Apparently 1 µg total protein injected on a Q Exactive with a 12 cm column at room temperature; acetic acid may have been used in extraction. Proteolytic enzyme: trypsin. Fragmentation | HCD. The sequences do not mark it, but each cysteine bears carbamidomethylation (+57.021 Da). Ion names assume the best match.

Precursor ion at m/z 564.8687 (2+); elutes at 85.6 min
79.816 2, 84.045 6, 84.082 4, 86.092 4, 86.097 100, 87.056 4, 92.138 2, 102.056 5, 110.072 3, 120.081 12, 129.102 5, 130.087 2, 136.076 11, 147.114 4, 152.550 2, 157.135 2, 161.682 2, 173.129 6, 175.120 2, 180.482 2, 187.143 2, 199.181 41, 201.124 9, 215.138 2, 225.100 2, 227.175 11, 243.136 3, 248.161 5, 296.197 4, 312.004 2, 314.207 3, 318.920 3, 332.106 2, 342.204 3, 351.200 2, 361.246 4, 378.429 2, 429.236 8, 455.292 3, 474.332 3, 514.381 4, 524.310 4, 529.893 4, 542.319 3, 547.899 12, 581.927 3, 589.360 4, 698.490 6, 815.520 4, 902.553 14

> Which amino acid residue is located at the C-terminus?
It is lysine (K).

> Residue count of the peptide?
10 amino acid residues.

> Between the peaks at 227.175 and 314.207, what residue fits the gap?
The interval measures 87.032 and matches serine (S), residue mass 87.032.

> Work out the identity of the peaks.
m/z 147.11: y1 +K
m/z 248.16: y2 +T
m/z 361.25: y3 +L
m/z 474.33: y4 +L
m/z 589.36: y5 +D
m/z 815.52: y7 +LL
m/z 902.55: y8 +S
m/z 227.18: b2 +LI
m/z 314.21: b3 +S
m/z 129.10: y1-H2O
m/z 130.09: y1-NH3
m/z 296.20: b3-H2O
m/z 199.18: a2
m/z 173.13: int. IS-CO
m/z 187.14: int. LT-CO
m/z 201.12: int. IS
m/z 215.14: int. LT
m/z 342.20: int. LLD
m/z 429.24: int. SLLD
m/z 455.29: int. LLDL
m/z 84.08: immonium K-NH3
m/z 86.10: immonium L/I

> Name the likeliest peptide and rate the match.
LISLLDLLTK
Conf.: 0.99

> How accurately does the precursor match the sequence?
By calculation the m/z is 564.8656, which means an error of +5.6 ppm.